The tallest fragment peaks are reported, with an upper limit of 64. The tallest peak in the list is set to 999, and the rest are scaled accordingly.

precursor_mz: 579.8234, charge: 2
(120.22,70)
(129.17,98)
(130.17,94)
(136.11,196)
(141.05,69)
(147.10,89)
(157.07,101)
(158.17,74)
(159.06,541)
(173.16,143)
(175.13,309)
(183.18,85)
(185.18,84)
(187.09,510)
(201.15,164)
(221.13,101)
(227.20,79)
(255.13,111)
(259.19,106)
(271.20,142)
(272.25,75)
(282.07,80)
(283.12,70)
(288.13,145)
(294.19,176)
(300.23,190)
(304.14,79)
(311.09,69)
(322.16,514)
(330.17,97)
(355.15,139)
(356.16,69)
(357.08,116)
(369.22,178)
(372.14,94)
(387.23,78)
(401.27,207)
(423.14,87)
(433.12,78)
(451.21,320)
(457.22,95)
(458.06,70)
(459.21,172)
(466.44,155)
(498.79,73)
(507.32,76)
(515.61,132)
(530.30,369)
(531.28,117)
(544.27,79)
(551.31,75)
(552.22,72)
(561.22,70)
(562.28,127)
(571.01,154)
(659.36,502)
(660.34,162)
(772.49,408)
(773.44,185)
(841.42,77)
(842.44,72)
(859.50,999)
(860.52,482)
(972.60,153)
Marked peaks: 175.13 y1 +R; 288.13 y2 +I; 401.27 y3 +L; 530.30 y4 +E; 659.36 y5 +E; 330.17 y5++; 772.49 y6 +I; 451.21 y7++ +E; 387.23 b3 +[+42.0106]-SKE; 157.07 y1-H2O; 271.20 y2-NH3; 369.22 b3-H2O; 571.01 precursor-H2O++; 531.28 y4 isotope; 660.34 y5 isotope; 773.44 y6 isotope
Rank 1: [+42.0106]-SKEIEELIR 55%; or SK[+42.0106]EIEELIR 45%
Observed mass: 1157.632 Da

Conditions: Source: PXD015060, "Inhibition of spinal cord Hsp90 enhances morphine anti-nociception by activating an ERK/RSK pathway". The sample under study is from Mus musculus. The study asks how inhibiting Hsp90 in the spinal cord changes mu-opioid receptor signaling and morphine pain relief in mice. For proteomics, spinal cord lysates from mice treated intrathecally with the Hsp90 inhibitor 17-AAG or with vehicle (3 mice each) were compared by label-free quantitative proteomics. Instrument: Orbitrap Fusion Lumos. The fragment scans are low resolution (about ±0.5 m/z).